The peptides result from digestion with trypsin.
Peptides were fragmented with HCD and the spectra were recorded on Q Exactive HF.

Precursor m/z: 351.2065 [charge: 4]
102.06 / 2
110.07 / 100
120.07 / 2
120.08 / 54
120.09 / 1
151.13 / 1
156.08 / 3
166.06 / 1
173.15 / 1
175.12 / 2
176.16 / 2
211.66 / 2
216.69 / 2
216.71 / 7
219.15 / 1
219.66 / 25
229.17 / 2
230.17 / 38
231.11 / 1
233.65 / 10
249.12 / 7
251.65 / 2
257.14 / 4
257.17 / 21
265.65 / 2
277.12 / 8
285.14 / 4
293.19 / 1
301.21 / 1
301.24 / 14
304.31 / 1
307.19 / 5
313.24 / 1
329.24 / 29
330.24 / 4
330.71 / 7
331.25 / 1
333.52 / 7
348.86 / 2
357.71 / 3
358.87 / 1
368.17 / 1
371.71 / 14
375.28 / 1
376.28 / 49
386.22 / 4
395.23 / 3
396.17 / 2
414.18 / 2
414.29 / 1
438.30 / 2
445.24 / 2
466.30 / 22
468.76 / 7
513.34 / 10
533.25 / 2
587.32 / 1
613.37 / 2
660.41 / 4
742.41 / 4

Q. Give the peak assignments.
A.
376.28: y1
513.34: y2
257.17: y2++
660.41: y3
330.71: y3++
395.23: y4++
468.76: y5++
329.24: b1
466.30: b2
233.65: b2++
613.37: b3
307.19: b3++
742.41: b4
371.71: b4++
445.24: b5++
386.22: y4-H2O++
301.24: a1
438.30: a2
249.12: int(FE-CO)
257.14: int(HF-CO)
277.12: int(FE)
285.14: int(HF)
396.17: int(HFE-H2O)
414.18: int(HFE)
102.06: E immonium
110.07: H immonium
120.08: F immonium
230.17: tag ion

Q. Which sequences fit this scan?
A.
1. (+229.16)-VHFEFHK(+229.16) (99%)

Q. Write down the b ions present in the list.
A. b1, b2, b3, b4 and b5.

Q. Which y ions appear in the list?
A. y1, y2, y3, y4 and y5.

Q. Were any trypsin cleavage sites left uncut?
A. The peptide contains none.